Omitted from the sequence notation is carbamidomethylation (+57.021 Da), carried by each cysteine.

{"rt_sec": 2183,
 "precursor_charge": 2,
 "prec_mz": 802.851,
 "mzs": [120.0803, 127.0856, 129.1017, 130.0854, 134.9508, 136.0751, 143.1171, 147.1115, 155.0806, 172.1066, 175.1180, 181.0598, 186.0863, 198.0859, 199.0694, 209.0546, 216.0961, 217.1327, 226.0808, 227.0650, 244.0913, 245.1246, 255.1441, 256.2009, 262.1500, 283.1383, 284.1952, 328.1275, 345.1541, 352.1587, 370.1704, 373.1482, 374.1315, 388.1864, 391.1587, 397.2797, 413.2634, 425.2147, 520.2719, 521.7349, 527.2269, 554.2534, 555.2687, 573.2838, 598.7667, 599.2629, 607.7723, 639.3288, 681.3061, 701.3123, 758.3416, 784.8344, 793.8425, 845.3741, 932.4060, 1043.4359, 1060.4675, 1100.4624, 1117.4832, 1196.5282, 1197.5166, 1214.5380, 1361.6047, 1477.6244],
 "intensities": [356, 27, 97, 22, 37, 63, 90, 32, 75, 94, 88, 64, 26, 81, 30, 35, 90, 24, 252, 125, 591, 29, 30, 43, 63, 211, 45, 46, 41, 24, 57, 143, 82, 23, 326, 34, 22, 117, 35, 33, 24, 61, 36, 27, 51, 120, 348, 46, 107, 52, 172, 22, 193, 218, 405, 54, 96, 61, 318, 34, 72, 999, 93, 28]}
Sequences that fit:
#1 QDFPGQSSGFEYSR (confidence 99%)
Mods: none
Calculated mass: 1603.6903 Da
Share of listed intensity explained: 84%
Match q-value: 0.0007
Neutral mass: 1603.687 Da
Stretches of unproven order: Q1-D2, G9-F10
Labelled peaks: 120.08 imm(F); 127.09 internal PG-CO; 136.08 imm(Y); 155.08 internal PG; 175.12 y1; 186.09 internal GQ; 216.10 a2; 226.08 b2-H2O; 227.07 b2-NH3; 244.09 b2; 245.12 y2-NH3; 262.15 y2; 283.14 internal PGQ; 370.17 internal PGQS; 373.15 b3-H2O; 374.13 b3-NH3; 391.16 b3; 425.21 y3; 521.73 y9-H2O 2+; 527.23 b5-H2O; 554.25 y4; 598.77 y11-H2O 2+; 599.26 y11-NH3 2+; 607.77 y11 2+; 681.31 y12 2+; 758.34 y6; 793.84 precursor-H2O 2+; 845.37 y7; 932.41 y8; 1043.44 y9-NH3; 1060.47 y9; 1100.46 y10-NH3; 1117.48 y10; 1196.53 y11-H2O; 1197.52 y11-NH3; 1214.54 y11; 1361.60 y12

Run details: Recorded for this sample: material: liver. The proteins were cleaved with trypsin. The experiment used HCD for fragmentation.